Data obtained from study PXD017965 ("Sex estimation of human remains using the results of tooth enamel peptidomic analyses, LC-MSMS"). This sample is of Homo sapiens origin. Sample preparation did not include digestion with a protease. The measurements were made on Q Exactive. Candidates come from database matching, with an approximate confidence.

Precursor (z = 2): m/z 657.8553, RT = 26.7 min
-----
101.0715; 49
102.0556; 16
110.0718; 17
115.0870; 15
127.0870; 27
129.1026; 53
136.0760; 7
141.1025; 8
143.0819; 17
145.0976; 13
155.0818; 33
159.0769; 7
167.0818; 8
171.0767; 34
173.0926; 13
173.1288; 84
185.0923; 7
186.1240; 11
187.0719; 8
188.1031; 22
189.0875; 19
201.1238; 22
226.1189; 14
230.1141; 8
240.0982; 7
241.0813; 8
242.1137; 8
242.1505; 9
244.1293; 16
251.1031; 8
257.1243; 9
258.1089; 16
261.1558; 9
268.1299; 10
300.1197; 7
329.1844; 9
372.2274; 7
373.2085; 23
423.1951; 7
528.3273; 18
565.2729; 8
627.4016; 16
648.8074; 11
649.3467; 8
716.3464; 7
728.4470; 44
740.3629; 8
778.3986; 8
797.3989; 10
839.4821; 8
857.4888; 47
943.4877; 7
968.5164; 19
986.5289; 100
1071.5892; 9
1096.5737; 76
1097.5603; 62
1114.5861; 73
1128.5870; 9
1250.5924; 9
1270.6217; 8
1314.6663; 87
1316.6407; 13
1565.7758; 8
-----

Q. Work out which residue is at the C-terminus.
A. Alanine, symbol A.

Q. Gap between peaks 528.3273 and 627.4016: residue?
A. With a residue mass of 99.0684, valine (V) matches the gap of 99.0743.

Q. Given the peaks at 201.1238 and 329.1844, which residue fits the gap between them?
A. Difference 128.0606, in line with glutamine (Q) (residue mass 128.0586).

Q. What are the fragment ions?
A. 244.13: y3+ +GPA, 372.23: y4+ +K, 528.33: y5+ +R, 627.40: y6+ +V, 728.45: y7+ +T, 857.49: y8+ +E, 986.53: y9+ +E, 1114.59: y10+ +Q, 201.12: b2+ +SL, 329.18: b3+ +Q, 943.49: b8+, 1071.59: b9+ +K, 1128.59: b10+ +G, 226.12: y3-H2O+, 839.48: y8-H2O+, 968.52: y9-H2O+, 1096.57: y10-H2O+, 1097.56: y10-NH3+, 173.13: a2+, 649.35: p-NH3++, 127.09: internal GP-CO, 155.08: internal GP, 186.12: internal KG, 230.11: internal QE-CO, 240.10: internal QE-H2O, 242.15: internal LQ, 258.11: internal QE, 101.07: imm(Q), 102.06: imm(E)

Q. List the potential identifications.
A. {"SLQEETVRKGPA": "99%"}

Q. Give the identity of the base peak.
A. m/z 986.5289 is identified as y9+, representing the last 9 residues (EETVRKGPA), charge 1+.

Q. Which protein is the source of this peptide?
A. Collagen alpha-2(I) chain (COL1A2, P08123), residues 24 to 35.